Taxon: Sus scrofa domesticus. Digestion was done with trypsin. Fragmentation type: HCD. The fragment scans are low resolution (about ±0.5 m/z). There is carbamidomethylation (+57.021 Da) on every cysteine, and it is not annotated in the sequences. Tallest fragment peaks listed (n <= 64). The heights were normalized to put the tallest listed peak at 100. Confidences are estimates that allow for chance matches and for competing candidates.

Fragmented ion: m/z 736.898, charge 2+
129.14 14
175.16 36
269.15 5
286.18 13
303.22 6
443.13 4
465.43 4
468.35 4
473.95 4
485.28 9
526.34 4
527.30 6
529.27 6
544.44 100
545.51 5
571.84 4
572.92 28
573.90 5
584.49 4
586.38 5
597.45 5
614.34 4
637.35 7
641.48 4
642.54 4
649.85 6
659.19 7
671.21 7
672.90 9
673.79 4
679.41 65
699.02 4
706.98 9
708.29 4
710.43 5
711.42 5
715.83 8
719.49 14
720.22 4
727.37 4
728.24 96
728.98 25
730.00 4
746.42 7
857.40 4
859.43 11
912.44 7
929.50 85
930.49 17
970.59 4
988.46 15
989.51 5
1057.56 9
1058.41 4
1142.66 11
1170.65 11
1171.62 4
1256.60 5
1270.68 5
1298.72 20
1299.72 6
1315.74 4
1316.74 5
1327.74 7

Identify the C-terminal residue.
Arginine [R].

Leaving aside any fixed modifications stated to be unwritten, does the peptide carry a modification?
No, there is none to report.

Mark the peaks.
175.16 → y1 +R
303.22 → y2 +Q
544.44 → y4 +QI
746.42 → y6 +SD
859.43 → y7 +L
988.46 → y8 +E
572.92 → y9(2+) +R
637.35 → y10(2+) +E
672.90 → y11(2+) +A
485.28 → b4
614.34 → b5 +E
727.37 → b6 +L
929.50 → b8 +SD
1057.56 → b9 +Q
1170.65 → b10 +I
1298.72 → b11 +Q
286.18 → y2-17
526.34 → y4-18
527.30 → y4-17
970.59 → y8-18
1256.60 → y10-17
1327.74 → y11-17
468.35 → b4-17
597.45 → b5-17
710.43 → b6-17
912.44 → b8-17
586.38 → a5
1142.66 → a10
1270.68 → a11
728.24 → p-18(2+)
545.51 → y4 isotope
930.49 → b8 isotope
989.51 → y8 isotope
1058.41 → b9 isotope
1171.62 → b10 isotope
1299.72 → b11 isotope

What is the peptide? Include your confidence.
KAERELSDQIQR, very strong, 99%

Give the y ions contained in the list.
y1, y2, y4, y6, y7, y8, y9, y10 and y11.

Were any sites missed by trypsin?
Total missed: 2 (after K1 and R4).

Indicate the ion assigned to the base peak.
m/z 544.44 represents y4, namely the last 4 residues (QIQR), charge 1+.

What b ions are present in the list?
b4, b5, b6, b8, b9, b10 and b11.